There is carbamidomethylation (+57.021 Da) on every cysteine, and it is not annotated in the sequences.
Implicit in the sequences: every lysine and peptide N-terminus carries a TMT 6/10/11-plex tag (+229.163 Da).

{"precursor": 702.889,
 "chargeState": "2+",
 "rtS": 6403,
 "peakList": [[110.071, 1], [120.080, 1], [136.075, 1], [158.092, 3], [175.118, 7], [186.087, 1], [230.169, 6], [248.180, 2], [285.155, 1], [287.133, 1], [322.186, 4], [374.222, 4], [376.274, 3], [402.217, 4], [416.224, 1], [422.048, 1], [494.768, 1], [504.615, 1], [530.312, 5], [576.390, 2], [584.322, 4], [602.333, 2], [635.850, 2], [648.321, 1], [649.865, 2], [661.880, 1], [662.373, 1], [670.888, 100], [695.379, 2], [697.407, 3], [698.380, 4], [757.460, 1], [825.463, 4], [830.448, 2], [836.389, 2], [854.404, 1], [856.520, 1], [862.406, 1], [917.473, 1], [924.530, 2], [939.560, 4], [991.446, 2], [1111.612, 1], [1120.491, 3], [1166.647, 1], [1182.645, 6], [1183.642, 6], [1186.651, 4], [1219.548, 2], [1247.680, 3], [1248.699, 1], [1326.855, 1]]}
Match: GDM[+15.9949]VLQVLER, highly likely
Chemical formula: C57[13C]4H106N15[15N]O19S; Calculated monoisotopic mass: 1403.7645 Da; Share of listed intensity explained: 66%; Backbone bonds with an ion: 4 of 9; Organism: Felis catus; Neutral mass: 1403.763 Da
Fragment assignments: 670.888 (parent-CH4SO 2+); 175.118 (y1); 230.169 (cleaved tag); 825.463 (b6-CH4SO); 374.222 (a2); 402.217 (b2); 939.560 (y8-CH4SO); 584.322 (b4-CH4SO); 158.092 (y1-NH3); 697.407 (b5-CH4SO); 924.530 (b7-CH4SO); 757.460 (y6); 648.321 (b4); 287.133 (y2-NH3); 856.520 (y7)

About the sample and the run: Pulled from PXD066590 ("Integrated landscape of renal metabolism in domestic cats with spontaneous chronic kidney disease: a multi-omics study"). organism=Felis catus. Digestion protease: trypsin. The instrument used was Orbitrap Fusion Lumos.